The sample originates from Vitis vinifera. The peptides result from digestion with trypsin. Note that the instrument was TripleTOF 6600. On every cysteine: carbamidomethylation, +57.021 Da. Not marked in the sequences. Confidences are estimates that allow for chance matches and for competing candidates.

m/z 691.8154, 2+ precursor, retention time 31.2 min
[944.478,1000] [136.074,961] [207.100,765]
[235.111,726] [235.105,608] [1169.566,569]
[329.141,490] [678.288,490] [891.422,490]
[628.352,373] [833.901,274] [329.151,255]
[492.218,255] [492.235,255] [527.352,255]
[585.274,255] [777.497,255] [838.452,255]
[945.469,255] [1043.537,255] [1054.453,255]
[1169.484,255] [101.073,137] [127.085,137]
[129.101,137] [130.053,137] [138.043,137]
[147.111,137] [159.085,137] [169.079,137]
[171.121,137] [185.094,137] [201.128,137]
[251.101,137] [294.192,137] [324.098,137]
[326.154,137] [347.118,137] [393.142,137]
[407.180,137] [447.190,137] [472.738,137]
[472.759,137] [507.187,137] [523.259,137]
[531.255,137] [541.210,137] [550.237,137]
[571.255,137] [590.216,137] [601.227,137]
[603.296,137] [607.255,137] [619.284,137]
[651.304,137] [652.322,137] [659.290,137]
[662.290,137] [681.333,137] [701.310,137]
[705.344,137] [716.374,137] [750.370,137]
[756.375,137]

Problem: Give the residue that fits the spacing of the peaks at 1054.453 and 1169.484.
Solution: The gap comes to 115.031. The residue that fits is aspartate (D), residue mass 115.027.

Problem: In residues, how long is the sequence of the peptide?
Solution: It has 11 residues.

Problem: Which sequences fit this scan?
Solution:
#1 VNDYNVWCGQK	0.99

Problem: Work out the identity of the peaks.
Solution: [(101.07, "imm. Q"), (129.10, "y1-18"), (136.07, "imm. Y"), (147.11, "y1"), (329.14, "b3"), (393.14, "NDY internal"), (492.22, "b4"), (585.27, "y9^2"), (678.29, "y5"), (705.34, "b6"), (891.42, "b7"), (1054.45, "y8"), (1169.48, "y9")]

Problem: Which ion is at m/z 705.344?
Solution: It is b6 at m/z 705.344: the first 6 residues (VNDYNV), charge 1+.

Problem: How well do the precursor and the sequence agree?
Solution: The m/z calculates to 691.8115, so the error is +5.6 ppm.

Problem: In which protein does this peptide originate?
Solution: GDSL esterase/lipase (VitviT2T_022369, A0ABY9DC37), residues 321 to 331; the same sequence is also encoded elsewhere (other genes: 3).